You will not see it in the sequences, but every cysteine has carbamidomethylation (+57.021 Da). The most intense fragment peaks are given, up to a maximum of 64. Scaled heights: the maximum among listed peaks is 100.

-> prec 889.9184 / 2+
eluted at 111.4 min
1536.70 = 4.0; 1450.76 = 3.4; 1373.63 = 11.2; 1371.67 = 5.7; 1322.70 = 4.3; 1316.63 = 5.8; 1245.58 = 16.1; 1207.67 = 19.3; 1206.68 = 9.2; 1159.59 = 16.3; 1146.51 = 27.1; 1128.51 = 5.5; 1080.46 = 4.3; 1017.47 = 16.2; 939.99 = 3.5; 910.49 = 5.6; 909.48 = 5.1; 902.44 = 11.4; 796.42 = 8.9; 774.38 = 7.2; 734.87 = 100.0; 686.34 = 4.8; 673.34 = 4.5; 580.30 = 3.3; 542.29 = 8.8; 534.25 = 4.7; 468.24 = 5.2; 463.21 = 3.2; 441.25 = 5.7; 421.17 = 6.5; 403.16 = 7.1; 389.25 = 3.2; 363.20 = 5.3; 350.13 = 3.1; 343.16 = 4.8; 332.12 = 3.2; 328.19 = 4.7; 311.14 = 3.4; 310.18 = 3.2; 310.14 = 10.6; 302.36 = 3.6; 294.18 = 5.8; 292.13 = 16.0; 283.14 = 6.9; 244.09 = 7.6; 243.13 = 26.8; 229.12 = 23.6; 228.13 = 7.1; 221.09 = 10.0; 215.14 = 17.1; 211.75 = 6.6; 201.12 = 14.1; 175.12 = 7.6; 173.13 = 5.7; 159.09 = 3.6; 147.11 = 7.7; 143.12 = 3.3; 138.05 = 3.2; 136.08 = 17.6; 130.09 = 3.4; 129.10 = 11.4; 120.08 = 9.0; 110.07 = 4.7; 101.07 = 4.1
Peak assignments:
mz,ion
120.08,imm F
129.10,y1-H2O
130.09,y1-NH3
136.08,imm Y
147.11,y1
215.14,a2
228.13,int(GAV)
243.13,b2
244.09,int(DGA)
292.13,int(YGA)
294.18,y2
332.12,int(EYG-H2O)
350.13,int(EYG)
421.17,int(EYGA)
441.25,y3
463.21,b4
534.25,b5
542.29,y4
673.34,y5
774.38,y6
902.44,y8
1017.47,y9
1128.51,y10-H2O
1146.51,y10
1245.58,y11
1373.63,y13
1536.70,y14
Proposed sequence: IEYGAVEDGATMTFFK, firm, 99%
PTMs: none; Backbone bonds with an ion: 13 of 15; Residues the ladder does not order: I1-E2, G9-A10
Apparently also in the isolation window: DLVQDPSLLGGTISAYK [z=2] - b2 229.12, y2 310.18, b3 328.19, y4 468.24, y8 796.42, y12 1206.68

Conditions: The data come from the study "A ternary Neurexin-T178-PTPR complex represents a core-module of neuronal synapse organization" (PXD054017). Organisms in this study: Mus musculus and Rattus norvegicus. Conditions of this sample: material: brain membrane fraction; treatment: none (input membranes); method: Q Exactive HF-X, HCD top25. Digestion protease: trypsin. Fragmented using HCD.